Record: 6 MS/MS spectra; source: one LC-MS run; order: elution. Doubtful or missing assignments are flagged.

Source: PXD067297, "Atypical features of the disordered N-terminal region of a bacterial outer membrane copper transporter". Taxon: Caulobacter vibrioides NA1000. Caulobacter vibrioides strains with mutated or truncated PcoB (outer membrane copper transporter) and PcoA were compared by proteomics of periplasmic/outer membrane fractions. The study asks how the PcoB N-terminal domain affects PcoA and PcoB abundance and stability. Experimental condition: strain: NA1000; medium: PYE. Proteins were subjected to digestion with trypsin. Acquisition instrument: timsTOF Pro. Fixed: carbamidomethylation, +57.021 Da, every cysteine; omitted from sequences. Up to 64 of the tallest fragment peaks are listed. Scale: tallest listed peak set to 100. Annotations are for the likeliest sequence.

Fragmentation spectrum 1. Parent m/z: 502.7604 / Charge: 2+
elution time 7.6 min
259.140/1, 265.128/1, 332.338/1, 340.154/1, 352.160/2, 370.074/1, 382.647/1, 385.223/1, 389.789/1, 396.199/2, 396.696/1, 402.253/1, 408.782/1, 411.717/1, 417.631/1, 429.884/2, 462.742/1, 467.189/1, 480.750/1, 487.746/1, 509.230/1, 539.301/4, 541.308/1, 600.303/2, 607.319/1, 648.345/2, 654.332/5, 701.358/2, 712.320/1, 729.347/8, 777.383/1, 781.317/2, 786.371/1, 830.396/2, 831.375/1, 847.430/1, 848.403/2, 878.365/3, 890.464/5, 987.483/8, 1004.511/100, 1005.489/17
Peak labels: 848.403 [y_8], 600.303 [b_6], 729.347 [b_7 +E], 830.396 [b_8 +T], 259.140 [y_2-NH3], 831.375 [y_8-NH3], 340.154 [b_3-NH3], 712.320 [b_7-NH3], 1004.511 [p]
Suggested sequence: RAEVSGETR - highly likely
Likely also present: DVHDHVQR (2+), giving 352.160 [b_3], 467.189 [b_4], 539.301 [y_4], 654.332 [y_5]

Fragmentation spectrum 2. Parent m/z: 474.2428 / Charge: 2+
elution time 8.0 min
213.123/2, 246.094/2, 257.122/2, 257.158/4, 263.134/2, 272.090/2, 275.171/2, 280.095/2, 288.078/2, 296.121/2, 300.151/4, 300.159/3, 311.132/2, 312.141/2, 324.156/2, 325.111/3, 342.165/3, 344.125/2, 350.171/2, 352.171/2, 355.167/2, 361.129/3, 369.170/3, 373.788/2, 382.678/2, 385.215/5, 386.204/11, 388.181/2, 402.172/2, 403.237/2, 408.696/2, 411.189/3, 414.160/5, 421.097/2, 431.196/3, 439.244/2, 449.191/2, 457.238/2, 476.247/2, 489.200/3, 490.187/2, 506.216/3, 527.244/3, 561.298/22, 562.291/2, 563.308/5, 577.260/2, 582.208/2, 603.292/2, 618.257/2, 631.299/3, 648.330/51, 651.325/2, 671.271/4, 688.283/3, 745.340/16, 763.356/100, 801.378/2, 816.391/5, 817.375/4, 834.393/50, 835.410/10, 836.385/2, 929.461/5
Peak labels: 275.171 [y_2 +QK], 561.298 [y_5 +SAQ], 648.330 [y_6 +S], 763.356 [y_7 +D], 834.393 [y_8 +A], 801.378 [b_8], 257.158 [y_2-H2O], 386.204 [y_3-NH3], 457.238 [y_4-NH3], 631.299 [y_6-NH3], 745.340 [y_7-H2O], 816.391 [y_8-H2O], 408.696 [y_8-H2O^2+], 527.244 [b_6-H2O], 257.122 [int(QQ)]
Suggested sequence: LADSSAQQK - almost certain

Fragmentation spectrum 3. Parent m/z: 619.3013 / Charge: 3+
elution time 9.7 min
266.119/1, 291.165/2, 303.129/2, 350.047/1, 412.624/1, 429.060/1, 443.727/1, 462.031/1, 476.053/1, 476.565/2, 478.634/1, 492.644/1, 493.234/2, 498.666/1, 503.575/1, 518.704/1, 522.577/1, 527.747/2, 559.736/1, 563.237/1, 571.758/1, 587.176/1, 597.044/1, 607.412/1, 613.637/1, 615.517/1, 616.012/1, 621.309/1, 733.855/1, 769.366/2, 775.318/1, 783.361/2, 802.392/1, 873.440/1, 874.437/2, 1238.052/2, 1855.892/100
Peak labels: 291.165 [y_3 +GSK], 802.392 [y_10], 873.440 [y_11 +A], 527.747 [b_9^2+], 783.361 [b_16^2+], 1855.892 [p]
Suggested sequence: RARPEEEDAPSAGGAAGSK - about even

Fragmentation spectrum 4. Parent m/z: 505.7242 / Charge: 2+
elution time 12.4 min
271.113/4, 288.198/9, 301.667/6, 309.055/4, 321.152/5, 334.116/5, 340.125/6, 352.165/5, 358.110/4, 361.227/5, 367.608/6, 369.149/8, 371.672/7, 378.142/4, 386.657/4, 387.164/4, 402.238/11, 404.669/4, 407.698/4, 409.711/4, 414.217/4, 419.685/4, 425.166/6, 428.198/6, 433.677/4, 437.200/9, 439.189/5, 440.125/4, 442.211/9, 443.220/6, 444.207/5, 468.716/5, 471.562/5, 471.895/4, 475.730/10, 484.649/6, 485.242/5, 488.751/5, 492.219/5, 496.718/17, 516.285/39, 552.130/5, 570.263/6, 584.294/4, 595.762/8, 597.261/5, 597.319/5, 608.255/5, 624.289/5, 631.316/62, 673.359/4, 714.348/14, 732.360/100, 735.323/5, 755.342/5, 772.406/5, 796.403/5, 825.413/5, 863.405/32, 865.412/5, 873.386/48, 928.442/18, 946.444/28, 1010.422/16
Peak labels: 288.198 [y_2 +IR], 516.285 [y_4 +NN], 631.316 [y_5 +D], 732.360 [y_6 +T], 863.405 [y_7 +M], 714.348 [y_6-H2O], 496.718 [p-H2O^2+]
Suggested sequence: M(+15.99)MTDNNIR - highly likely

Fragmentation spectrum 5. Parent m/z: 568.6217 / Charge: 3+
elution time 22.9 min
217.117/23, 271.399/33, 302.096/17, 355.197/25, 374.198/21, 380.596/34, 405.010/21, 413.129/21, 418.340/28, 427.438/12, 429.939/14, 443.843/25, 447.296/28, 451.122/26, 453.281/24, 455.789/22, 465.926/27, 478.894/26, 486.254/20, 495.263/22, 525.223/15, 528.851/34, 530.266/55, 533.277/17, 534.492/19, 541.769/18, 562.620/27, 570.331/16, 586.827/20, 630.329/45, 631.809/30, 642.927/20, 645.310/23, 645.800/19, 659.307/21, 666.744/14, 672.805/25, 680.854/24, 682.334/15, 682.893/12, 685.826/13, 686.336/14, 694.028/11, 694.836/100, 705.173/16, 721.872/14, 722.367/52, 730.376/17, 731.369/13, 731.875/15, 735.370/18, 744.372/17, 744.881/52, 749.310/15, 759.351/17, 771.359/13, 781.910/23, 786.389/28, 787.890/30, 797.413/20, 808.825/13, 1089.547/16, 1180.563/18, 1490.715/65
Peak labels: 217.117 [y_2 +TP], 355.197 [b_3 +KPE], 630.329 [b_5 +QF], 731.369 [b_6 +T], 645.310 [b_11^2+], 694.836 [b_12^2+ +V], 744.372 [b_13^2+ +V], 685.826 [b_12-H2O^2+], 735.370 [b_13-H2O^2+], 786.389 [b_14-NH3^2+], 562.620 [p-H2O^3+], 302.096 [int(EDG)]
Suggested sequence: KPEQFTKEDGEVVTP - highly likely

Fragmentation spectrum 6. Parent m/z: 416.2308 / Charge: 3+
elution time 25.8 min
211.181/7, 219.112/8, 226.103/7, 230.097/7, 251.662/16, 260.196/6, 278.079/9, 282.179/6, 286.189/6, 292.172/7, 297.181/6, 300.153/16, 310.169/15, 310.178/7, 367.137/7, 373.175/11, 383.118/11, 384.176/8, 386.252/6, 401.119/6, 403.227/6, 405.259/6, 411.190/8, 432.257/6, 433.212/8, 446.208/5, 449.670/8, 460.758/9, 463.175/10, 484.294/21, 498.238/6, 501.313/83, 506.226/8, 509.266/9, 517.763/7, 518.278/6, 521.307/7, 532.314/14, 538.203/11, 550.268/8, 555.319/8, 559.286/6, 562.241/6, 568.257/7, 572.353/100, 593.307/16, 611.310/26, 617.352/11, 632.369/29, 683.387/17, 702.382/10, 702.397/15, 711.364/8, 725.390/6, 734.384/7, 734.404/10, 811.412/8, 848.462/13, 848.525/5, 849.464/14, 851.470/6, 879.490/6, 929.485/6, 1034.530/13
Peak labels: 501.313 [y_4], 572.353 [y_5 +A], 848.462 [y_7 +FE], 1034.530 [y_9 +DA], 517.763 [y_9^2+], 286.189 [y_2-NH3], 386.252 [y_3-H2O], 484.294 [y_4-NH3], 555.319 [y_5-NH3], 683.387 [y_6-H2O], 310.178 [b_3-H2O], 300.153 [int(LDA)], 849.464 [y_7 isotope]
Suggested sequence: VLDAFEAPTKR - highly likely